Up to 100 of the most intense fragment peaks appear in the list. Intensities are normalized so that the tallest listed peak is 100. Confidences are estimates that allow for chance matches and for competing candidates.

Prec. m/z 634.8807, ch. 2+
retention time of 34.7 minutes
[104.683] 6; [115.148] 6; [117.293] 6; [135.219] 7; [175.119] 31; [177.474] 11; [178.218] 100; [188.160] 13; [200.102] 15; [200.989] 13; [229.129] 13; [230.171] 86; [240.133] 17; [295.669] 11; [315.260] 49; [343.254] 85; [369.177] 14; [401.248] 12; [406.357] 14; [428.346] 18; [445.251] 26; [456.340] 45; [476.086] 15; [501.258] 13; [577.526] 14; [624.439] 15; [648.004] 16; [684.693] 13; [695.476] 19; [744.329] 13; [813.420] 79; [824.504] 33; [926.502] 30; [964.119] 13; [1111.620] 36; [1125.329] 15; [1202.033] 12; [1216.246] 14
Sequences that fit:
- [TMT6plex]-LLPAAEAQAR 0.99
Modifications: a TMT 6/10/11-plex tag on the N-terminus | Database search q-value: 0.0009 | Protein's organism: Mus musculus | Measured neutral mass: 1267.747 Da | Order not fixed by the main ion series: P3-E6, A7-A9
Matched peaks: 175.12 is y1, 200.10 is internal AQ, 229.13 is y2-NH3, 230.17 is intact tag, 240.13 is internal PAA, 315.26 is a1, 343.25 is b1, 369.18 is internal PAAE, 428.35 is a2, 445.25 is y4, 456.34 is b2, 813.42 is y8, 824.50 is b6, 926.50 is y9

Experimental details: organism=Mus musculus. Recorded for this sample: run type: fraction series; material: soleus muscle. Digestion protease: trypsin. Instrument = LTQ Orbitrap Elite; fragmentation = HCD.